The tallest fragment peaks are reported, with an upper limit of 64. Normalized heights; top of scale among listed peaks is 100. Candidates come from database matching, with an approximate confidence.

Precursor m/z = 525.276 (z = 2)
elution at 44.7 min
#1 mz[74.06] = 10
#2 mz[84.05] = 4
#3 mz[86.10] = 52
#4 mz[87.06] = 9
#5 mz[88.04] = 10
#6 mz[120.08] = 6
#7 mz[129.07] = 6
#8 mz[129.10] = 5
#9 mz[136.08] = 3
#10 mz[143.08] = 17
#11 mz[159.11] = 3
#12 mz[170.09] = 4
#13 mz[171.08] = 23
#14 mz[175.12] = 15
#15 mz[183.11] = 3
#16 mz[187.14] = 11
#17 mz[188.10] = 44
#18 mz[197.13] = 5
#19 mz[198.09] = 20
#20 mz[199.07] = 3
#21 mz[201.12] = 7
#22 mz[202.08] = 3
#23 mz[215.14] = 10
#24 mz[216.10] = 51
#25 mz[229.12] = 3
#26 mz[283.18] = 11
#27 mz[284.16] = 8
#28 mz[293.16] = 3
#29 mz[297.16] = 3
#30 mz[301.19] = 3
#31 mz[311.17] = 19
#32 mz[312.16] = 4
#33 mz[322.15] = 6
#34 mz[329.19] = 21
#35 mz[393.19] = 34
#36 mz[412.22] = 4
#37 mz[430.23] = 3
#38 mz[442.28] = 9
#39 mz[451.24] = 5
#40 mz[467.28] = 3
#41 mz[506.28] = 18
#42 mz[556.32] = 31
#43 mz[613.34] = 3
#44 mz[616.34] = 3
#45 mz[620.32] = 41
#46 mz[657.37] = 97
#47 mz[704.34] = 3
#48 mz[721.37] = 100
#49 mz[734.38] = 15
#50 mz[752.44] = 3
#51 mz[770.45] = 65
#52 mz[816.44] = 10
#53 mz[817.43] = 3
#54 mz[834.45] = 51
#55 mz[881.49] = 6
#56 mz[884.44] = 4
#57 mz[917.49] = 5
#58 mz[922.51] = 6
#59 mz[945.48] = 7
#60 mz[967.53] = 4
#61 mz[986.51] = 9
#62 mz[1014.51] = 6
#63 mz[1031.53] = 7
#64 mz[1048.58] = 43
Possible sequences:
1. NTLTNIAM[+15.9949]R (confidence 0.99)
Chemical formula: C42H76N14O15S | Share of listed intensity explained: 73% | Bonds covered: 7 of 8 | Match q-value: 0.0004 | Protein match: DNA replication licensing factor MCM5 (MCM5, P33992) | Protein's organism: Homo sapiens | Order not shown by the fragments: N1-T2
Peak annotations:
#1 mz[74.06] = 10 [T immonium]
#2 mz[84.05] = 4 [?]
#3 mz[86.10] = 52 [L/I immonium]
#4 mz[87.06] = 9 [a1]
#5 mz[88.04] = 10 [?]
#6 mz[120.08] = 6 [?]
#7 mz[129.07] = 6 [?]
#8 mz[129.10] = 5 [?]
#9 mz[136.08] = 3 [?]
#10 mz[143.08] = 17 [?]
#11 mz[159.11] = 3 [?]
#12 mz[170.09] = 4 [?]
#13 mz[171.08] = 23 [?]
#14 mz[175.12] = 15 [y1]
#15 mz[183.11] = 3 [?]
#16 mz[187.14] = 11 [int TL-CO]
#17 mz[188.10] = 44 [a2]
#18 mz[197.13] = 5 [int TL-H2O]
#19 mz[198.09] = 20 [b2-H2O]
#20 mz[199.07] = 3 [b2-NH3]
#21 mz[201.12] = 7 [?]
#22 mz[202.08] = 3 [?]
#23 mz[215.14] = 10 [int TL]
#24 mz[216.10] = 51 [b2]
#25 mz[229.12] = 3 [?]
#26 mz[283.18] = 11 [?]
#27 mz[284.16] = 8 [?]
#28 mz[293.16] = 3 [?]
#29 mz[297.16] = 3 [?]
#30 mz[301.19] = 3 [a3]
#31 mz[311.17] = 19 [b3-H2O]
#32 mz[312.16] = 4 [b3-NH3]
#33 mz[322.15] = 6 [y2]
#34 mz[329.19] = 21 [?]
#35 mz[393.19] = 34 [y3]
#36 mz[412.22] = 4 [b4-H2O]
#37 mz[430.23] = 3 [b4]
#38 mz[442.28] = 9 [y4-CH4SO]
#39 mz[451.24] = 5 [?]
#40 mz[467.28] = 3 [?]
#41 mz[506.28] = 18 [y4]
#42 mz[556.32] = 31 [y5-CH4SO]
#43 mz[613.34] = 3 [?]
#44 mz[616.34] = 3 [?]
#45 mz[620.32] = 41 [y5]
#46 mz[657.37] = 97 [y6-CH4SO]
#47 mz[704.34] = 3 [y6-NH3]
#48 mz[721.37] = 100 [y6]
#49 mz[734.38] = 15 [?]
#50 mz[752.44] = 3 [?]
#51 mz[770.45] = 65 [y7-CH4SO]
#52 mz[816.44] = 10 [y7-H2O]
#53 mz[817.43] = 3 [y7-NH3]
#54 mz[834.45] = 51 [y7]
#55 mz[881.49] = 6 [?]
#56 mz[884.44] = 4 [?]
#57 mz[917.49] = 5 [y8-H2O]
#58 mz[922.51] = 6 [?]
#59 mz[945.48] = 7 [?]
#60 mz[967.53] = 4 [?]
#61 mz[986.51] = 9 [?]
#62 mz[1014.51] = 6 [?]
#63 mz[1031.53] = 7 [?]
#64 mz[1048.58] = 43 [?]

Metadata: Sample from Homo sapiens. Sample details: extract: MHC class I immunoprecipitated peptides. The peptides under study were measured in the absence of a protease digestion step. The mass spectrometer was orbitrap.